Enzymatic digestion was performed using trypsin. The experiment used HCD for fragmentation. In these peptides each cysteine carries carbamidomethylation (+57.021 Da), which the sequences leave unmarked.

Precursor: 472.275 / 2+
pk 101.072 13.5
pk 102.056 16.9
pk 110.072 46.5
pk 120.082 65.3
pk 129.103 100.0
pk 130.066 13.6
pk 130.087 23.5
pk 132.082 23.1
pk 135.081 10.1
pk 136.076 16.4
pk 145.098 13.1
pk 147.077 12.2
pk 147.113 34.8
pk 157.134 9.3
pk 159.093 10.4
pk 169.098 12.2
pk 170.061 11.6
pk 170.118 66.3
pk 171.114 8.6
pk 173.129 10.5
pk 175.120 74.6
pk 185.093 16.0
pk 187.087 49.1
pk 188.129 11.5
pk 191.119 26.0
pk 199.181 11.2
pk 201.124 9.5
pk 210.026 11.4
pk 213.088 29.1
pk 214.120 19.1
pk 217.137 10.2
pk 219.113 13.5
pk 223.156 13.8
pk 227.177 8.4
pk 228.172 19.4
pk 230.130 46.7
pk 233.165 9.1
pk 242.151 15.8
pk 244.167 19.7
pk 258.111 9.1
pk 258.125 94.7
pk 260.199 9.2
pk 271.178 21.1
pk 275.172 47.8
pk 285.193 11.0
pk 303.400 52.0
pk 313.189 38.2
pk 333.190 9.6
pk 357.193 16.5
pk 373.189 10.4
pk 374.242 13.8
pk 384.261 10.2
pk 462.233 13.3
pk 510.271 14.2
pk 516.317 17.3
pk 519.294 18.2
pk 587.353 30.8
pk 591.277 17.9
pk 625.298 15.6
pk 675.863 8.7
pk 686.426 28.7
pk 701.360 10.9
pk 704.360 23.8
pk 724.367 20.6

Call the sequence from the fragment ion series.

At charge 2+, a precursor m/z of 472.275 gives a neutral mass of 942.535 Da.

y series (read from the C-terminus; start 19.018, water plus a proton):
y1 147.077: +128.059 = Q
y2 275.172: +128.095 = K
y3 374.242: +99.070 = V
y5 516.317: +142.075 = a gap consistent with A + A
y6 587.353: +71.036 = A
y7 686.426: +99.073 = V
Beyond the last y ion, up to the whole peptide (MH+): 257.12 = possibly A + W, or E + Q (order not shown)

b series, read from the N-terminus, beginning at a proton (1.007):
b2 258.125: +257.118 = possibly A + W, or E + K, or E + Q (order not shown)
b3 357.193: +99.068 = V

Putting the steps together: {257.118}VA{142.075}VKQ. This is not a full sequence.

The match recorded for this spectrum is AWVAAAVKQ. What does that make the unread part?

Gap 257.118 -> AW (257.116)
Gap 142.075 -> AA (142.074)
Whole peptide: calculated 942.529 Da, measured 942.535.

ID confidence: very high, 99%
Explained peaks: 101.072 -> Imm-Q; 147.077 -> y1+; 159.093 -> Imm-W; 214.120 -> internal AAA; 230.130 -> a2+; 242.151 -> internal VAA; 258.125 -> b2+; 275.172 -> y2+; 313.189 -> internal VAAA; 357.193 -> b3+; 374.242 -> y3+; 516.317 -> y5+; 587.353 -> y6+; 686.426 -> y7+